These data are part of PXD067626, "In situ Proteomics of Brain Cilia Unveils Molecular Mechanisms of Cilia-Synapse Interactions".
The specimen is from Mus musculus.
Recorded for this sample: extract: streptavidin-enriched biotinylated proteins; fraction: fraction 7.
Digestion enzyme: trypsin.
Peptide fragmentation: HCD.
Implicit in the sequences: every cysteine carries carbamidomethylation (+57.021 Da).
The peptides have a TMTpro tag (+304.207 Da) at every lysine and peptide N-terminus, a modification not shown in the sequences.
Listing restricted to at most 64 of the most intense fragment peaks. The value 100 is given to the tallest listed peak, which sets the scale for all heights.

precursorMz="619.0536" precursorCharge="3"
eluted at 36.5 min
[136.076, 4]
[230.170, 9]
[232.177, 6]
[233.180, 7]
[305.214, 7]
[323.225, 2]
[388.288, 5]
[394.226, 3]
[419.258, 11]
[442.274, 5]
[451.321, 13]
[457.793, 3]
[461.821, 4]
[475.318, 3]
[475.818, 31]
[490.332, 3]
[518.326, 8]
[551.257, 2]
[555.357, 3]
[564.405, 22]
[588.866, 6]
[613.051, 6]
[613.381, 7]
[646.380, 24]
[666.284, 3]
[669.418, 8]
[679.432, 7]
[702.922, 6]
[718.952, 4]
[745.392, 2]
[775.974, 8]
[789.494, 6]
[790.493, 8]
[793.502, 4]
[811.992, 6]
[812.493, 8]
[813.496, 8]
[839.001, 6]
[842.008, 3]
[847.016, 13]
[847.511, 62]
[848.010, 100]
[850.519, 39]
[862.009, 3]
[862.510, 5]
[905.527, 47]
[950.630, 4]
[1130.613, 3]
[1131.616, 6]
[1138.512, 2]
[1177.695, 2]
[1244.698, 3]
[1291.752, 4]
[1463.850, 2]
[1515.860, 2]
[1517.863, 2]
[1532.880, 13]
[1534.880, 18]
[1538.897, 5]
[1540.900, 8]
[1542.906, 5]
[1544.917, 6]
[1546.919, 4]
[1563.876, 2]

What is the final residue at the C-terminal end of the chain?
Lysine, i.e. K.

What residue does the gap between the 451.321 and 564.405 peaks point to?
With a residue mass of 113.084, leucine or isoleucine (L/I) matches the gap of 113.084.

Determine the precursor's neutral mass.
The value is 1854.139 Da, the product of (m/z − 1.00728) and 3.

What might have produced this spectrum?
NVKPEDIK
Reliability: near certain

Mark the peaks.
305.214 = tag ion; 419.258 = b1; 451.321 = y1; 475.818 = b3^2; 490.332 = a2; 518.326 = b2; 564.405 = y2; 588.866 = b5^2; 613.051 = parent-H2O^3; 613.381 = parent-NH3^3; 646.380 = b6^2; 669.418 = y6^2; 679.432 = y3; 702.922 = b7^2; 718.952 = y7^2; 905.527 = y5; 950.630 = b3; 1291.752 = b6

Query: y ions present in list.
y1, y2, y3, y5, y6 and y7.